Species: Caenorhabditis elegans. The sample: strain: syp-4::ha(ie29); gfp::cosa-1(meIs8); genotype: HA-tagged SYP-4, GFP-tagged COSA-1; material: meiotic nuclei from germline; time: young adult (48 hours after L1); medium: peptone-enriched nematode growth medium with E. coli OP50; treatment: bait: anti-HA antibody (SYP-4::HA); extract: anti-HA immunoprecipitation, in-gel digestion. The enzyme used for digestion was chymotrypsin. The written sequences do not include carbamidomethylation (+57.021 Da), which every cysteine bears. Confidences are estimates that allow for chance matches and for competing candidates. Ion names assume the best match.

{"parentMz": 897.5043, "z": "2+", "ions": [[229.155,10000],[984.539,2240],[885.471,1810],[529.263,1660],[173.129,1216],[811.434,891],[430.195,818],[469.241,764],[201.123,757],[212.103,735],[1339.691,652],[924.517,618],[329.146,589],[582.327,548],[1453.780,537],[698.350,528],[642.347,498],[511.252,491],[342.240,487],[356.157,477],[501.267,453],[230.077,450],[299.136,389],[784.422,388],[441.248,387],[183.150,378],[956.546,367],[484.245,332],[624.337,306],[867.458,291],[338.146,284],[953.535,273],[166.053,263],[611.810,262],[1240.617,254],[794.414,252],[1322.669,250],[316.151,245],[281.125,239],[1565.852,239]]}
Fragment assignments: 229.155 = y2 +PL, 342.240 = y3 +I, 201.123 = b2 +TV, 316.151 = b3 +D, 430.195 = b4 +N, 529.263 = b5 +V, 642.347 = b6 +I, 885.471 = b8 +KD, 984.539 = b9 +V, 1339.691 = b13, 1565.852 = b15 +II, 511.252 = b5-H2O, 624.337 = b6-H2O, 867.458 = b8-H2O, 1322.669 = b13-NH3, 173.129 = a2, 501.267 = a5, 956.546 = a9, 212.103 = internal-PN, 230.077 = internal-DN, 281.125 = internal-PNS-H2O, 299.136 = internal-PNS, 329.146 = internal-VDN, 356.157 = internal-PNSG, 469.241 = internal-PNSGI, 582.327 = internal-PNSGII
Candidates, best first:
1. TVDNVIKDVPNSGIIPL | 0.99
Molecular formula: C80H136N20O26
Theoretical neutral mass: 1792.9935 Da
Matched intensity: 83%
Protein match: Protein hsr-9 (hsr-9, Q7JKP6)
Residues: 767-783